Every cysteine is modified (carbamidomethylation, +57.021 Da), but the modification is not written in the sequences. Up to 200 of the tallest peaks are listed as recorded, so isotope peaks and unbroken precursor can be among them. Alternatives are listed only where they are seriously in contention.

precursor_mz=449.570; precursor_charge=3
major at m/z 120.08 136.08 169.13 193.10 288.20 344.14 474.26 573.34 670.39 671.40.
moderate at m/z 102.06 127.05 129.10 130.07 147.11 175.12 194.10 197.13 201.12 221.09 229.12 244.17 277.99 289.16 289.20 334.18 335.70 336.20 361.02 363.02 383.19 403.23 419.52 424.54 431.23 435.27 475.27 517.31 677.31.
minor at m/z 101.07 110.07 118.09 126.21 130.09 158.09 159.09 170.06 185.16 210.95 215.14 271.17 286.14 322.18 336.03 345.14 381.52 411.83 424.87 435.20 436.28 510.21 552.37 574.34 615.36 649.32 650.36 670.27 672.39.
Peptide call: GYLDDIPVADIR
Posterior probability: 99%
Alternative assignments: none
Calculated monoisotopic mass: 1345.6878 Da
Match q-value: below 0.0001
Protein match: ATP synthase subunit alpha (atpA, A0ABM5M297)
Organism: Bacillus atrophaeus
Residues the ladder does not order: G1-Y2, D4-I6
Peak assignments: y1 (175.12); y2 (288.20); y3 (403.23); y4 (474.26); y5 (573.34); y6 (670.39); y6++ (335.70); b2 (221.09); b3 (334.18); b6 (677.31); y1-NH3 (158.09); y2-NH3 (271.17); a2 (193.10); a6 (649.32); internal PV-CO (169.13); internal PV (197.13); internal LD-CO (201.12); internal LD (229.12); internal VAD (286.14); internal LDD (344.14); internal PVAD (383.19); imm. Y (136.08); a2 13C (194.10); y2 13C (289.20); y6++ 13C (336.20); y4 13C (475.27); y5 13C (574.34); y6 13C (671.40)

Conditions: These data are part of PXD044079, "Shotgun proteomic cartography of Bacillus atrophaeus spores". Sample: Bacillus atrophaeus ATCC 9372. Conditions of this sample: strain: ATCC 9372; material: spores; extract: SDS-PAGE single band, trypsin digest. Peptides were produced with trypsin as the protease. Note that the instrument was Q Exactive HF.